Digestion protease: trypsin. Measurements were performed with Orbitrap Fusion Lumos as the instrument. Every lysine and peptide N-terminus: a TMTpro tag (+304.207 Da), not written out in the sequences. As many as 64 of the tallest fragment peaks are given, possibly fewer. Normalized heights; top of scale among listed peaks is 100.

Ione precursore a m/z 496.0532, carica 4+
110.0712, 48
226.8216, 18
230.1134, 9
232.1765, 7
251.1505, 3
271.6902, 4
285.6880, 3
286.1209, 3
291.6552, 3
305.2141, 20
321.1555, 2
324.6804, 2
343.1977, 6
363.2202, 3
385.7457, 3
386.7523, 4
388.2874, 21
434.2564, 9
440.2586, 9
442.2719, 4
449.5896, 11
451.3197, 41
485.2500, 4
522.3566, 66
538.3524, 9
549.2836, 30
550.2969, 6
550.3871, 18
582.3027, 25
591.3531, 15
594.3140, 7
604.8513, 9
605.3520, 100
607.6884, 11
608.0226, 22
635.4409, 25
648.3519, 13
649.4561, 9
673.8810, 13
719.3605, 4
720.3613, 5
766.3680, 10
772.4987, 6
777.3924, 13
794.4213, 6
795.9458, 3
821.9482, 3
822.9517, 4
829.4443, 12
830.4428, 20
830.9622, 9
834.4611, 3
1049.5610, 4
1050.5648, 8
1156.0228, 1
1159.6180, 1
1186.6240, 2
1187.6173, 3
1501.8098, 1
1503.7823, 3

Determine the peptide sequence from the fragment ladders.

With a charge of 4+, the precursor at m/z 496.0532 amounts to 1980.184 Da as a neutral molecule.

y fragments, read from the C-terminus, starting with one water and one proton (19.018):
y1 451.3197: +432.3019 = K(+304.21)
y2 522.3566: +71.0369 = A
y3 635.4409: +113.0843 = L/I
y4 772.4987: +137.0578 = H
Spacing between the final y ion and MH+: 1208.69 = a gap that this step does not resolve

b ladder (N-terminus first), start = proton (1.007):
b1 434.2564: +433.2491 = E with the terminal +304.21
b2 549.2836: +115.0272 = D
b3 648.3519: +99.0683 = V
b4 777.3924: +129.0405 = E

From b 777.3924, y 772.4987 and the neutral mass: 432.31 = K(+304.21)

The spectrum is assigned to EDVEKHLAK, calculated mass 1980.183 Da. Caveat: nothing in these steps tells L from I.

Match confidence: very strong, 99%
Explained peaks: 451.32 y1; 522.36 y2; 635.44 y3; 772.50 y4; 386.75 y4^2; 434.26 b1; 549.28 b2; 648.35 b3; 777.39 b4; 605.35 b5^2; 673.88 b6^2; 449.59 b6^3; 251.15 internal HL; 110.07 immonium H; 305.21 tag ion
Further peaks fit a co-eluting peptide: MNTDHPFYR/3 at m/z 495.58, with 485.25 y3; 550.30 b2; 582.30 y4; 719.36 y5; 766.37 b4